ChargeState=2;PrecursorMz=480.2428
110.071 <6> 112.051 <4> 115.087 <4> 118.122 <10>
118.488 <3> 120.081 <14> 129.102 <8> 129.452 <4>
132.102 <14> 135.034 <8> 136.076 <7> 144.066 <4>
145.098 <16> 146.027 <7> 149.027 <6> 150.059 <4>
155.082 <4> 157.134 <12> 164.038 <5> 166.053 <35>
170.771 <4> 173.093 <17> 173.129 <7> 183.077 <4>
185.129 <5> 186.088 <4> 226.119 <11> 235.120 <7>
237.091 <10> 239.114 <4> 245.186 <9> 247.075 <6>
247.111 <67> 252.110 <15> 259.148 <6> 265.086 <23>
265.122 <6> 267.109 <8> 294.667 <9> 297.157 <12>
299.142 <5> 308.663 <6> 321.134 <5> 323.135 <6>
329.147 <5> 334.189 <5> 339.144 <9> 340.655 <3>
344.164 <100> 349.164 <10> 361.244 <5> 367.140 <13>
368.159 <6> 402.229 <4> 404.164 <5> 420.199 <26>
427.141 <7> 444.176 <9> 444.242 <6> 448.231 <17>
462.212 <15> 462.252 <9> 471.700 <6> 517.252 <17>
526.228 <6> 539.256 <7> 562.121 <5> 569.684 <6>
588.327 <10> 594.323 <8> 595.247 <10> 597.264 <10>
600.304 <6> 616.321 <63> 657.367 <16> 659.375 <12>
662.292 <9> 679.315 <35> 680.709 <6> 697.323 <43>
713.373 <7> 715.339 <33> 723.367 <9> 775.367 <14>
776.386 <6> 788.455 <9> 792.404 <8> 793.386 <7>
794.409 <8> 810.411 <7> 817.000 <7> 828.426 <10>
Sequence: VPHNPAPPM, almost certain
Mods: none
Precursor mass error: +1.6 ppm
Matched intensity: 31%
Cleavages seen: 5 of 8
Taxon: Homo sapiens
Observed mass: 958.471 Da
Peak assignments:
* 110.07 = H immonium
* 150.06 = y1
* 247.11 = y2
* 308.66 = b6++
* 334.19 = b3
* 344.16 = y3
* 349.16 = internal-PHN
* 420.20 = internal-HNPA
* 448.23 = b4
* 517.25 = internal-PHNPA
* 588.33 = a6
* 616.32 = b6
* 713.37 = b7

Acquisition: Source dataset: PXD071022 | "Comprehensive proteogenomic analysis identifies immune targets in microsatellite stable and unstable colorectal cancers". The sample originates from Homo sapiens. Sample details: material: primary tumor tissue (rectum); clinical group: rectum adenocarcinoma; extract: HLA class I peptides (W6/32 immunoprecipitation). The peptides were analyzed without enzymatic digestion. For these measurements the instrument was Orbitrap Ascend.